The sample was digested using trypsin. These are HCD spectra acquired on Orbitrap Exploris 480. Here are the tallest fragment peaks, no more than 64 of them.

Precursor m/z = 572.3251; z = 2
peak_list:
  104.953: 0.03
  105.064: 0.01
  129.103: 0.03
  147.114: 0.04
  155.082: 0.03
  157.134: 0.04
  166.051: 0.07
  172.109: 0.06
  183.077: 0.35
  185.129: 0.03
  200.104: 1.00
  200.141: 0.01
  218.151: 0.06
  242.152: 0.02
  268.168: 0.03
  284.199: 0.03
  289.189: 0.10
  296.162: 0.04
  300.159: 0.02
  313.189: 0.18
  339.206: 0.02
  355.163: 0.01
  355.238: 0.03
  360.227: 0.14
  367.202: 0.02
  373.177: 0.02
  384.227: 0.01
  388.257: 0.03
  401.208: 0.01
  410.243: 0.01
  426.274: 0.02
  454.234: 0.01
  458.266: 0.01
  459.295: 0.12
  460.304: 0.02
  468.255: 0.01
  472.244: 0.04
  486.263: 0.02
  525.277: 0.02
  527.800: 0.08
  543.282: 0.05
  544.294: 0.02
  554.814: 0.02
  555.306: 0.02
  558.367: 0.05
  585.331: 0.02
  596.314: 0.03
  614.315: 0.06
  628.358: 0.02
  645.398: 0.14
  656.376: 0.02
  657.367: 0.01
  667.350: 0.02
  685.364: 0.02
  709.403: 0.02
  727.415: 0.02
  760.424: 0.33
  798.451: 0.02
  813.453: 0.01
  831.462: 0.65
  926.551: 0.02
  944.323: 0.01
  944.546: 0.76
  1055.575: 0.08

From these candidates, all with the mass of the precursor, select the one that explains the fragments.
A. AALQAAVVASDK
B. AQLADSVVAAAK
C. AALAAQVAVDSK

The answer is B. The b and y ions that match come to 3 for A, 13 for B and 1 for C.

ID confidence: 99%
Fragment matches:
mz,ion
147.114,y1
218.151,y2
289.189,y3
360.227,y4
459.295,y5
558.367,y6
645.398,y7
760.424,y8
831.462,y9
944.546,y10
200.104,b2
313.189,b3
384.227,b4
129.103,y1-H2O
200.141,y2-H2O
813.453,y9-H2O
1055.575,y11-NH3
527.800,y11-H2O^2+
183.077,b2-NH3
296.162,b3-NH3
367.202,b4-NH3
667.350,b7-H2O
172.109,a2
157.134,int(LA-CO)
185.129,int(LA)
242.152,int(QL)
300.159,int(LAD)
373.177,int(ADSV)
401.208,int(DSVV)